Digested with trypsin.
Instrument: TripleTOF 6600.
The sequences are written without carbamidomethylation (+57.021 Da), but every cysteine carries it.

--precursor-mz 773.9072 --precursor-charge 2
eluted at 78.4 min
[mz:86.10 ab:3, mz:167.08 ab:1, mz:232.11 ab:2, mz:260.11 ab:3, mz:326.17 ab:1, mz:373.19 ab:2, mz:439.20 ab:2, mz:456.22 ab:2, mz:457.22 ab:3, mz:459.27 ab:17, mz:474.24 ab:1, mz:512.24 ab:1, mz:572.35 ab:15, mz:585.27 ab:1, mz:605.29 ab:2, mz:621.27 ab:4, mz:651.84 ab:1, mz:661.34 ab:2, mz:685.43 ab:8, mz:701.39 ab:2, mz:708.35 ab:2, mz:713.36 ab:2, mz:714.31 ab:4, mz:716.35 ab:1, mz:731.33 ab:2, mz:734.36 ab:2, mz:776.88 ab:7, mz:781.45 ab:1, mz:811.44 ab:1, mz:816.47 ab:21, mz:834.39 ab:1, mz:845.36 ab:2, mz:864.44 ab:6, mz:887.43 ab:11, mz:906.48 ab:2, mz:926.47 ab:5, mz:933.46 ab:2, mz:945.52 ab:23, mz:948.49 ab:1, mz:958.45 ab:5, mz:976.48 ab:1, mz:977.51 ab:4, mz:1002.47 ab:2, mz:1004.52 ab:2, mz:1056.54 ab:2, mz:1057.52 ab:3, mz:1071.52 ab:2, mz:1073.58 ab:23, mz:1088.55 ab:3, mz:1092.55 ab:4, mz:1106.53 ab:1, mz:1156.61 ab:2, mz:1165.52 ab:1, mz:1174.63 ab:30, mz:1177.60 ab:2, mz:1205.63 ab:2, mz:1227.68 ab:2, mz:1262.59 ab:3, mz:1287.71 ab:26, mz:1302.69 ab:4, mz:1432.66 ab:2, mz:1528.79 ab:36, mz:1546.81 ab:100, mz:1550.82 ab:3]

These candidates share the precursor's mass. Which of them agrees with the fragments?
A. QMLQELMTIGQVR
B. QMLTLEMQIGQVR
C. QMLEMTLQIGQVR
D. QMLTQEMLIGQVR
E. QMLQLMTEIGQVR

D - QMLTQEMLIGQVR.

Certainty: 0.99
Annotated peaks: {"459.27": "y4", "572.35": "y5", "685.43": "y6", "816.47": "y7", "945.52": "y8", "1073.58": "y9", "1174.63": "y10", "1287.71": "y11", "260.11": "b2", "373.19": "b3", "474.24": "b4", "731.33": "b6", "1088.55": "b9", "1056.54": "y9-NH3", "1156.61": "y10-H2O", "456.22": "b4-H2O", "457.22": "b4-NH3", "585.27": "b5-NH3", "714.31": "b6-NH3", "845.36": "b7-NH3", "958.45": "b8-NH3", "1071.52": "b9-NH3", "232.11": "a2", "1546.81": "precursor", "86.10": "immonium L/I"}
Likely co-fragmented peptide: ITHVFNVDMPYDPESYVHR (3+), giving y5 661.34, b7 811.44, y7 887.43, b8 926.47, y8 1002.47, b9 1057.52, y9 1165.52, y10 1262.59, b12 1432.66